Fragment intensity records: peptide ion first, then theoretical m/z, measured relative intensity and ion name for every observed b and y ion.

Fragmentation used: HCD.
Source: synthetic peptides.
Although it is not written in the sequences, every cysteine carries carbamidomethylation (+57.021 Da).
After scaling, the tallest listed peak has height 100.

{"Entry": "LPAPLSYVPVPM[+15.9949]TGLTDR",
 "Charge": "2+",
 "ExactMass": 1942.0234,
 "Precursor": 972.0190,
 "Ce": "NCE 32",
 "m_z": [175.12, 211.14, 282.18, 379.23, 391.19, 492.32, 504.28, 561.30, 579.35, 662.35, 742.41, 831.43, 841.48, 906.43, 915.48, 1005.50, 1037.60, 1102.56, 1201.62, 1364.69, 1451.72, 1564.80, 1661.86, 1732.89],
 "height": [11, 29, 13, 17, 2, 7, 3, 9, 4, 3, 8, 3, 11, 23, 1, 2, 4, 100, 16, 9, 11, 3, 5, 4],
 "ann": ["y1", "b2", "b3", "b4", "y3", "b5", "y4", "y5", "b6", "y6", "b7", "y15++", "b8", "y8", "y17++", "y9", "b10", "y10", "y11", "y12", "y13", "y14", "y15", "y16"]}